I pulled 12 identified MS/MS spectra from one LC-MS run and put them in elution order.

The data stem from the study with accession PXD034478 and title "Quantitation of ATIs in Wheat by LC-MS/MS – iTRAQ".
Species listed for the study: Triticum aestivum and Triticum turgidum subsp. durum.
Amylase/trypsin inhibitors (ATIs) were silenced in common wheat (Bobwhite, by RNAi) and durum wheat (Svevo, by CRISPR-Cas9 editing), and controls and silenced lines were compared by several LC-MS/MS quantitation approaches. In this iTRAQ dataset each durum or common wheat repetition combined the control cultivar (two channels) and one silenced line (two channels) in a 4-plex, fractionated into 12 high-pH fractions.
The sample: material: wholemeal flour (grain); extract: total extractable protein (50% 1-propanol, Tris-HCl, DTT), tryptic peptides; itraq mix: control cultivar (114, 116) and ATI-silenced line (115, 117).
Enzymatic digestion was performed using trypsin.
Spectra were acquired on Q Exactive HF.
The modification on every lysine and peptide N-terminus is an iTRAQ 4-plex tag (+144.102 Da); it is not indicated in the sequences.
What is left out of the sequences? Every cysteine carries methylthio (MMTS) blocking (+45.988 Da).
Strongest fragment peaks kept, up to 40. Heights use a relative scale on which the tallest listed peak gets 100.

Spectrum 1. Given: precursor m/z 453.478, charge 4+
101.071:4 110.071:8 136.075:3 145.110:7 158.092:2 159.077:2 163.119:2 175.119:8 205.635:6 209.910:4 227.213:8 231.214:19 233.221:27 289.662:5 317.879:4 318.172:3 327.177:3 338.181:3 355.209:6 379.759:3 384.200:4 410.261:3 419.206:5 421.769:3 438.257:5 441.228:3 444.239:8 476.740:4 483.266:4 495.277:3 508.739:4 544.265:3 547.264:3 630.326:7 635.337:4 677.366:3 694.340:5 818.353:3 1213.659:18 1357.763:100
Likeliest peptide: HGVGTGAAAGGHFQPM(+15.99)R
Assignment confidence: high, 99%
PTMs: oxidation on M16
Molecular formula: C74[13C]3H119N26[15N]O22S
Calculated mass: 1809.8815 Da
Explained intensity: 27%
Bond coverage: 8 of 16
Measured neutral mass: 1809.883 Da
Marked peaks:
ion	m/z
imm(Q)	101.071
imm(H)	110.071
cleaved tag	145.110
y1-NH3	158.092
y1	175.119
b5-H2O++	289.662
b6-H2O++	318.172
b6++	327.177
y3-CH4SO	355.209
a3	410.261
y3	419.206
b3	438.257
y9-CH4SO++	476.740
y4-CH4SO	483.266
b4	495.277
y9++	508.739
y4	547.264
b6-H2O	635.337
y5	694.340

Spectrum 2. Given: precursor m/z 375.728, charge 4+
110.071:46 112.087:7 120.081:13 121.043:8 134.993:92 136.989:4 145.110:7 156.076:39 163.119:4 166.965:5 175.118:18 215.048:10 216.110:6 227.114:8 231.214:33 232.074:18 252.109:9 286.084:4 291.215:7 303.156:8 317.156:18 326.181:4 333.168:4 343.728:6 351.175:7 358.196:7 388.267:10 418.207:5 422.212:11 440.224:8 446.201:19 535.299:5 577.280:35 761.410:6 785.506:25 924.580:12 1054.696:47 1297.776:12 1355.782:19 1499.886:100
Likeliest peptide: GDELRPQLKR
Assignment confidence: fairly high, 90%
PTMs: only the fixed ones
Molecular formula: C59[13C]6H114N20[15N]2O18
Calculated mass: 1498.8823 Da
Explained intensity: 37%
Bond coverage: 4 of 9
Measured neutral mass: 1498.883 Da
Marked peaks:
ion	m/z
imm(R-NH3)	112.087
cleaved tag	145.110
y1	175.118
b2	317.156
b5++	358.196
a3	418.207
b3	446.201
y5	785.506
y6-NH3	924.580
y7	1054.696
precursor	1499.886

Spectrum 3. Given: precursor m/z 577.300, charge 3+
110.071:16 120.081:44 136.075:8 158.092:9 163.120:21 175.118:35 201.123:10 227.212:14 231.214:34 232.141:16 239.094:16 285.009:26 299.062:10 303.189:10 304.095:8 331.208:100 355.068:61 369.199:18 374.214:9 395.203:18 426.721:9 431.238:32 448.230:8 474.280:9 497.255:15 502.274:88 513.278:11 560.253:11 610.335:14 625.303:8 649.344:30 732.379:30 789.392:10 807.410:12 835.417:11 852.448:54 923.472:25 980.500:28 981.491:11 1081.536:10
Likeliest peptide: SAAGAFTGAGGQLQHGR
Assignment confidence: high, 99%
PTMs: only the fixed ones
Molecular formula: C70[13C]3H116N25[15N]O23
Calculated mass: 1728.8778 Da
Explained intensity: 58%
Bond coverage: 12 of 16
Measured neutral mass: 1728.878 Da
Marked peaks:
ion	m/z
imm(H)	110.071
imm(F)	120.081
y1-NH3	158.092
y1	175.118
b1	232.141
y3	369.199
b3	374.214
y8++	426.721
b4	431.238
a5	474.280
y4	497.255
b5	502.274
y5	610.335
b6	649.344
b7-H2O	732.379
b8-H2O	789.392
b8	807.410
y8-NH3	835.417
y8	852.448
y9	923.472
y10	980.500
y11	1081.536

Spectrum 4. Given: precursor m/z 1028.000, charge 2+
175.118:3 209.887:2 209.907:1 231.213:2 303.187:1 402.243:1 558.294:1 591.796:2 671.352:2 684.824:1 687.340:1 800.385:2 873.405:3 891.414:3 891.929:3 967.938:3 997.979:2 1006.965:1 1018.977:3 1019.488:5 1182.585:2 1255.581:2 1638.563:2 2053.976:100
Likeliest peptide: EGVQEADRPEEGYYIR
Assignment confidence: fairly high, 90%
PTMs: only the fixed ones
Molecular formula: C86[13C]3H135N24[15N]O31
Calculated mass: 2053.9827 Da
Explained intensity: 20%
Bond coverage: 7 of 15
Measured neutral mass: 2053.985 Da
Marked peaks:
ion	m/z
y1	175.118
a3	402.243
b4	558.294
y9++	591.796
y5	671.352
y11++	684.824
b5	687.340
y6	800.385
b7	873.405
y15++	891.414
precursor-H2O++	1018.977
precursor-NH3++	1019.488
y9	1182.585
b10	1255.581

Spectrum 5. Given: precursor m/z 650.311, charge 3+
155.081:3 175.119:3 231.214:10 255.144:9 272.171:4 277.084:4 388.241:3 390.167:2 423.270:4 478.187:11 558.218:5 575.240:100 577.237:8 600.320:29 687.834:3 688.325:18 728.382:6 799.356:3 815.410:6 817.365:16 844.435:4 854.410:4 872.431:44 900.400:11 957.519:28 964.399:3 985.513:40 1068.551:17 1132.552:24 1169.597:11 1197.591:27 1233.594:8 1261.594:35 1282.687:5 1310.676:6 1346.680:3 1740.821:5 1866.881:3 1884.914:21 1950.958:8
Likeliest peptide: SRPDQSGLM(+15.99)ELPGCPR
Assignment confidence: high, 99%
PTMs: oxidation on M9
Molecular formula: C76[13C]3H133N24[15N]O26S3
Calculated mass: 1947.9087 Da
Explained intensity: 85%
Bond coverage: 12 of 15
Measured neutral mass: 1947.911 Da
Marked peaks:
ion	m/z
int(PG)	155.081
y1	175.119
y2-NH3	255.144
y2	272.171
int(M(+15.99)E)	277.084
b2	388.241
int(LM(+15.99)E)	390.167
y4	478.187
y5-NH3	558.218
y5	575.240
b4	600.320
b11++	687.834
y6	688.325
b5	728.382
y7-H2O	799.356
b6	815.410
y7	817.365
a7	844.435
b7	872.431
y8-CH4SO	900.400
a8	957.519
y8	964.399
b8	985.513
b9-CH4SO	1068.551
b9	1132.552
b10-CH4SO	1197.591
a10	1233.594
b10	1261.594
b11-CH4SO	1310.676

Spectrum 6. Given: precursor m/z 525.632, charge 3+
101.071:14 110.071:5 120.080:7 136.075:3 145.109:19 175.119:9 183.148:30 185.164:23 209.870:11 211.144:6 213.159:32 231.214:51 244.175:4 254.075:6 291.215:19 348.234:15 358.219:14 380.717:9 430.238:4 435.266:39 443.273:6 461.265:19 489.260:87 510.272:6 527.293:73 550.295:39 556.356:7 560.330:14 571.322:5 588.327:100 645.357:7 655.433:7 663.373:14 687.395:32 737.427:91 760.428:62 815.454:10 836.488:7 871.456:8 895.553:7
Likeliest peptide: VGGMVVQPLDSGK
Assignment confidence: high, 99%
PTMs: only the fixed ones
Molecular formula: C63[13C]6H119N17[15N]2O20S
Calculated mass: 1573.8741 Da
Explained intensity: 60%
Bond coverage: 11 of 12
Measured neutral mass: 1573.874 Da
Marked peaks:
ion	m/z
imm(Q)	101.071
cleaved tag	145.109
int(PL-CO)	183.148
int(PL)	211.144
b1	244.175
y1	291.215
y2	348.234
b3	358.219
y6++	380.717
y3	435.266
a4	461.265
b4	489.260
y4	550.295
a5	560.330
b5	588.327
y5	663.373
b6	687.395
y6	760.428
b7	815.454
y7-NH3	871.456

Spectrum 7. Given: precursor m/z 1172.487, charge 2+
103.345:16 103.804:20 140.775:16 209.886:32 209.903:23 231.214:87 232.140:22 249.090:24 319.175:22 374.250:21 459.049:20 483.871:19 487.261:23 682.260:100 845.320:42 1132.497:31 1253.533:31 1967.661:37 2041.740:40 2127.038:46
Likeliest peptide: SSVCDYM(+15.99)VNAAADDEEM(+15.99)K
Assignment confidence: fairly high, 90%
PTMs: oxidation on M7 and oxidation on M17
Molecular formula: C88[13C]6H150N22[15N]2O37S4
Calculated mass: 2342.9619 Da
Explained intensity: 32%
Bond coverage: 4 of 17
Measured neutral mass: 2342.959 Da
Marked peaks:
ion	m/z
b1	232.140
y2-CH4SO	374.250
b5	682.260
b6	845.320
y10	1253.533

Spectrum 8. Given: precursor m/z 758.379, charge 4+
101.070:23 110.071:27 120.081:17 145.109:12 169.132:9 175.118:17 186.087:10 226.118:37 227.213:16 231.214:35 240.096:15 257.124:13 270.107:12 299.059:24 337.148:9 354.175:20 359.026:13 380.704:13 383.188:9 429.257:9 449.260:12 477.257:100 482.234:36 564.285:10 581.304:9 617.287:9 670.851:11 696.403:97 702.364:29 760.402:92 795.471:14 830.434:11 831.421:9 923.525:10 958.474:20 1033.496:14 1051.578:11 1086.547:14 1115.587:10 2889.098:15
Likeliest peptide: FGQPQQQQGQSFGQPQQQVPVEIM(+15.99)R
Assignment confidence: fairly high, 90%
PTMs: oxidation on M24
Molecular formula: C128[13C]3H204N39[15N]O41S
Calculated mass: 3029.4899 Da
Explained intensity: 73%
Bond coverage: 10 of 24
Measured neutral mass: 3029.487 Da
Marked peaks:
ion	m/z
imm(Q)	101.070
imm(F)	120.081
cleaved tag	145.109
y1	175.118
int(GQ)	186.087
int(QP)	226.118
int(QQ)	257.124
int(QPQ)	354.175
y6++	380.704
a3	449.260
b3	477.257
int(QPQQ)	482.234
y4	564.285
int(PQQQV)	581.304
y11++	670.851
y6-CH4SO	696.403
b5	702.364
y6	760.402
y7-CH4SO	795.471
b6	830.434
y8-CH4SO	923.525
b7	958.474
b8	1086.547
y9	1115.587

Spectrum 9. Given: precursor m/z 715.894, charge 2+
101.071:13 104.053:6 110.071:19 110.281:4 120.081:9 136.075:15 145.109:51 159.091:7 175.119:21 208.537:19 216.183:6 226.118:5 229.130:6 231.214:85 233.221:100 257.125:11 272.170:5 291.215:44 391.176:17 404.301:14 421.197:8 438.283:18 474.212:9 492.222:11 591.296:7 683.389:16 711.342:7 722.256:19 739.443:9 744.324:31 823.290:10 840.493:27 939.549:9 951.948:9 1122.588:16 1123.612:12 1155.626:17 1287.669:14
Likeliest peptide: MDTVTSTLFK
Assignment confidence: high, 99%
PTMs: only the fixed ones
Molecular formula: C58[13C]6H107N13[15N]2O19S
Calculated mass: 1429.7730 Da
Explained intensity: 33%
Bond coverage: 7 of 9
Measured neutral mass: 1429.773 Da
Marked peaks:
ion	m/z
imm(M)	104.053
imm(F)	120.081
cleaved tag	145.109
y1	291.215
b2	391.176
y2	438.283
b3-H2O	474.212
b3	492.222
b4	591.296
y5	739.443
y6	840.493
y7	939.549
y9	1155.626

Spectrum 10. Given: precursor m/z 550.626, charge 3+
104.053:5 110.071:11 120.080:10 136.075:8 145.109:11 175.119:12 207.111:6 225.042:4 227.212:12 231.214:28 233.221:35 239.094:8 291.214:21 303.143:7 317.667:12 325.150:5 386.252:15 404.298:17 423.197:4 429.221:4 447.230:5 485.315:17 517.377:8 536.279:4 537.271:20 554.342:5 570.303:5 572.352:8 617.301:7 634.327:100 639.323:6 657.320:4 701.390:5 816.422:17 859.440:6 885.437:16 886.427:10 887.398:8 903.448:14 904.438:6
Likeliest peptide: LQVSEDSIPSFQR
Assignment confidence: high, 99%
PTMs: only the fixed ones
Molecular formula: C69[13C]3H116N19[15N]O24
Calculated mass: 1648.8542 Da
Explained intensity: 55%
Bond coverage: 9 of 12
Measured neutral mass: 1648.856 Da
Marked peaks:
ion	m/z
imm(F)	120.080
cleaved tag	145.109
y1	175.119
y5++	317.667
b2	386.252
b3	485.315
y4	537.271
b4-H2O	554.342
b4	572.352
y5-NH3	617.301
y5	634.327
b5	701.390
b6	816.422
b7-H2O	885.437
b7-NH3	886.427
b7	903.448

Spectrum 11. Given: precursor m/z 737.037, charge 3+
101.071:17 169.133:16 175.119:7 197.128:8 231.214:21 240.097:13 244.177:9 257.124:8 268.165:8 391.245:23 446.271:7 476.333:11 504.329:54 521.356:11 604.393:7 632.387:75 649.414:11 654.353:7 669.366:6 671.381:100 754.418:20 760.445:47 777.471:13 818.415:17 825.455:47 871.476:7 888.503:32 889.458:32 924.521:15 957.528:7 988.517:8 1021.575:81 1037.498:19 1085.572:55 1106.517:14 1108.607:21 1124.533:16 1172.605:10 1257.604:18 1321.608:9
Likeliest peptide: VFLQQQCSPVAM(+15.99)PQSLAR
Assignment confidence: high, 99%
PTMs: oxidation on M12
Molecular formula: C92[13C]3H157N26[15N]O27S3
Calculated mass: 2208.0975 Da
Explained intensity: 91%
Bond coverage: 14 of 17
Measured neutral mass: 2208.089 Da
Marked peaks:
ion	m/z
imm(Q)	101.071
int(PV-CO)	169.133
y1	175.119
int(PV)	197.128
b1	244.177
int(QQ)	257.124
int(PVA)	268.165
b2	391.245
y4	446.271
a3	476.333
b3	504.329
a4	604.393
b4	632.387
y6-NH3	654.353
y6	671.381
y7-CH4SO	754.418
b5	760.445
y7	818.415
y8-CH4SO	825.455
b6-NH3	871.476
b6	888.503
y8	889.458
y9-CH4SO	924.521
y9	988.517
y10-CH4SO	1021.575
b7	1037.498
y10	1085.572
b8-H2O	1106.517
y11-CH4SO	1108.607
b8	1124.533
y11	1172.605
y12-CH4SO	1257.604
y12	1321.608

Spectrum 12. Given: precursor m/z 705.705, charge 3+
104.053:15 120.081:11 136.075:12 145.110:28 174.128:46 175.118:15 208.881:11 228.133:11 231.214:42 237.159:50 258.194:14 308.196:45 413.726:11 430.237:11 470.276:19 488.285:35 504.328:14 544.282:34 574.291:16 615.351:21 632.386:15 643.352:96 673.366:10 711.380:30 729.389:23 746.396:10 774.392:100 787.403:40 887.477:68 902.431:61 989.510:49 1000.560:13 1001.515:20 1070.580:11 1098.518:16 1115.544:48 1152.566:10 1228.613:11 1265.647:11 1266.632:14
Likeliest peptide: IGDNVMIINVDNVQEAAR
Assignment confidence: high, 99%
PTMs: only the fixed ones
Molecular formula: C86[13C]3H151N26[15N]O30S
Calculated mass: 2114.0912 Da
Explained intensity: 55%
Bond coverage: 12 of 17
Measured neutral mass: 2114.093 Da
Marked peaks:
ion	m/z
imm(M)	104.053
cleaved tag	145.110
y1	175.118
int(IN)	228.133
b1	258.194
b3	430.237
b4	544.282
y5	574.291
b5	643.352
y6	673.366
a6	746.396
b6	774.392
y7	787.403
b7	887.477
y8	902.431
b8	1000.560
y10-NH3	1098.518
y10	1115.544
y11	1228.613